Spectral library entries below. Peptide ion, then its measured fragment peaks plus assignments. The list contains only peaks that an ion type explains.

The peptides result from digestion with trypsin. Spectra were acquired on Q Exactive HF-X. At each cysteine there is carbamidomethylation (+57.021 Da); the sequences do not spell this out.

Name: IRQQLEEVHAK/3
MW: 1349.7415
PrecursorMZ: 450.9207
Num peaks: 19
102.0560 15 E immonium
110.0720 83 H immonium
129.1030 39 y1-H2O+
130.0870 22 y1-NH3+
147.1130 17 y1+
209.1040 14 HA internal
253.1660 14 b2-NH3+
263.6590 31 b4++
270.1940 12 b2+
355.2090 55 y3+
398.2510 16 b3+
454.2780 19 y4+
498.3170 18 a4+
526.3100 100 b4+
583.3200 31 y5+
622.3710 16 b5-NH3+
639.3910 25 b5+
694.3550 25 y6-H2O+
712.3620 50 y6+
Match probability: 0.99

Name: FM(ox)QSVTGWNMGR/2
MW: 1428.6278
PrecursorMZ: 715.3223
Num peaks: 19
101.0710 36 Q immonium
104.0530 13 M immonium
120.0810 99 F immonium
175.1190 28 y1+
198.0880 15 QS-H2O internal
216.0980 17 QS internal
231.1130 17 b2-CH4SO+
232.1400 16 y2+
295.1110 43 b2+
477.2230 15 y4+
663.3040 14 y5+
683.3210 19 precursor-CH4SO++
720.3250 54 y6+
821.3720 100 y7+
920.4430 42 y8+
1007.4720 68 y9+
1117.5240 13 y10-H2O+
1118.5120 28 y10-NH3+
1135.5310 98 y10+
Match probability: 0.99